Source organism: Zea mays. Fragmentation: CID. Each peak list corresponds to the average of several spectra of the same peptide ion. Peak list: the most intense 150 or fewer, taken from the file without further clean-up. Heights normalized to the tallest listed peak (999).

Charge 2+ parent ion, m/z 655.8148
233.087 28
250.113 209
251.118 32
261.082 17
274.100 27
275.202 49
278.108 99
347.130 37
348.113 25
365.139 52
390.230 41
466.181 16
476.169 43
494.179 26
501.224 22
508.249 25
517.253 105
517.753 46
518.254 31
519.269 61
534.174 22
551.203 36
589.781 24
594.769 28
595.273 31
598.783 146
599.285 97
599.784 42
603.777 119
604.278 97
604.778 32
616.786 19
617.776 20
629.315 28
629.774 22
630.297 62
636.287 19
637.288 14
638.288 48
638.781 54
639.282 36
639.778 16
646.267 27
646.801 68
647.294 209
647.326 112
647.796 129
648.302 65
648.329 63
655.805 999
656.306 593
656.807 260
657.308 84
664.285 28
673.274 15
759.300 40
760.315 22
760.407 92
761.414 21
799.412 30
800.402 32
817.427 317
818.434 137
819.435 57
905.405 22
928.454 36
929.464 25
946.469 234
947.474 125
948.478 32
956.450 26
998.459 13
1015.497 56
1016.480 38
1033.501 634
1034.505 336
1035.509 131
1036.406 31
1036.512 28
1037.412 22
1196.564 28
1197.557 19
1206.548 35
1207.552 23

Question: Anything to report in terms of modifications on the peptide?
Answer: None to report.

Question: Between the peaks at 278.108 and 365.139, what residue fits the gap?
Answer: Spacing 87.031 -> serine (S), residue mass 87.032.

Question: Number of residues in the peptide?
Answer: 11 amino acid residues.

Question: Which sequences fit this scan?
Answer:
1. NYSEGLQEDKK - confident, 99%

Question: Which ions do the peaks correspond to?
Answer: 655.81 precursor 2+ | 1033.50 y9 | 656.31 precursor 2+ isotope | 1034.51 y9 isotope | 817.43 y7 | 656.81 precursor 2+ 2nd isotope | 946.47 y8 | 250.11 a2 | 647.29 precursor-NH3 2+ | 598.78 y10 2+ | 818.43 y7 isotope | 1035.51 y9 2nd isotope | 647.80 precursor-NH3 2+ isotope | 947.47 y8 isotope | 647.33 y5 | 517.25 y9 2+ | 278.11 b2 | 599.29 y10 2+ isotope | 760.41 y6 | 657.31 precursor 2+ 3rd isotope | 646.80 precursor-H2O 2+ | 648.30 precursor-NH3 2+ 2nd isotope | 648.33 y5 isotope | 630.30 y5-NH3 | 519.27 y4 | 819.44 y7 2nd isotope | 1015.50 y9-H2O | 365.14 b3 | 275.20 y2 | 517.75 y9 2+ isotope | 476.17 b4-H2O | 599.78 y10 2+ 2nd isotope | 390.23 y3 | 1016.48 y9-NH3 | 347.13 b3-H2O | 551.20 b5 | 928.45 y8-H2O | 251.12 a2 isotope | 800.40 y7-NH3 | 948.48 y8 2nd isotope | 1036.41 b9 | 518.25 y9 2+ 2nd isotope | 799.41 y7-H2O | 629.32 y5-H2O | 664.29 b6 | 1196.56 y10 | 1036.51 y9 3rd isotope | 646.27 b6-H2O | 274.10 int. SEG | 494.18 b4 | 508.25 y9-H2O 2+ | 348.11 b3-NH3 | 929.46 y8-H2O isotope | 589.78 y10-H2O 2+ | 534.17 b5-NH3 | 1037.41 b9 isotope | 501.22 int. QEDK | 761.41 y6 isotope | 636.29 a6 | 1197.56 y10 isotope | 261.08 b2-NH3 | 466.18 a4 | 637.29 a6 isotope

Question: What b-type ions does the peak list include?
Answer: b2, b3, b4, b5, b6 and b9.

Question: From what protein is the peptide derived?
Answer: Small ribosomal subunit protein uS3c (rps3, P06586), residues 28 to 38.

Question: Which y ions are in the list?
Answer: y2, y3, y4, y5, y6, y7, y8, y9 and y10.

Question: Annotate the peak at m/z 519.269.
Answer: The ion y4 accounts for m/z 519.269: the last 4 residues (EDKK), charge 1+.